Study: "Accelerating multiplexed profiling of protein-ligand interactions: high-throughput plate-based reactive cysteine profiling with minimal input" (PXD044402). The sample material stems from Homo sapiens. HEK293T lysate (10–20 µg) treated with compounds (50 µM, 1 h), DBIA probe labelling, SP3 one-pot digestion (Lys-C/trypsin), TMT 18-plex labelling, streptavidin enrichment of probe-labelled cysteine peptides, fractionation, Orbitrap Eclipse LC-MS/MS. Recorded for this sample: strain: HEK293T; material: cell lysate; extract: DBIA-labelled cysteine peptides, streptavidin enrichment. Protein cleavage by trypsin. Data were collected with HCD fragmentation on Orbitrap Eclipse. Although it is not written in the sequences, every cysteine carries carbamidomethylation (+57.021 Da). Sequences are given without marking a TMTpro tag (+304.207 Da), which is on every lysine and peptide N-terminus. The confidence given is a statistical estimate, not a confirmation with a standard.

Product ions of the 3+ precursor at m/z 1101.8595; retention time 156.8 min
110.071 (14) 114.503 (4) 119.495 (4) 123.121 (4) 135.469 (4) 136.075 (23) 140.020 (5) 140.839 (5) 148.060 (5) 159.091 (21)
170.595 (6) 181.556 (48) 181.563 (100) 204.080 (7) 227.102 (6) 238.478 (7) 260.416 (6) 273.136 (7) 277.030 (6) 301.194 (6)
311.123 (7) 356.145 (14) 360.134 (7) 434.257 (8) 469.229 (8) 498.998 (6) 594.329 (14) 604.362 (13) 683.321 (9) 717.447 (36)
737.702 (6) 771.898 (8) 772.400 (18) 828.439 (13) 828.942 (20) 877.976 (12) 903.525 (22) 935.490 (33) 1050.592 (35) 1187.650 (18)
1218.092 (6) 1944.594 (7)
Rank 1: EIGLWFHPEELVDYTSCAQNWIYE
Estimated probability: 99%
Other contenders: n/a
Modifications: only the fixed ones
Formula: C147[13C]7H216N32[15N]2O45S
Precursor mass error: +0.4 ppm
Protein: Nucleoside diphosphate kinase A (NME1, P15531)
Residues: 129-152
Species: Homo sapiens
Neutral mass: 3302.557 Da
Order not shown by the fragments: I2-G3, P8-E10, Y14-I22
Annotated peaks:
148.06: y1
311.12: y2
434.26: b1
604.36: b3
717.45: b4
903.53: b5
1050.59: b6
1187.65: b7
594.33: b7++
771.90: b10++
828.44: b11++
877.98: b12++
935.49: b13++
227.10: int(PE)
356.15: int(PEE)
360.13: int(CAQ)
469.23: int(PEEL)
683.32: int(PEELVD)
110.07: Imm-H
136.08: Imm-Y
159.09: Imm-W
828.94: b11++ isotope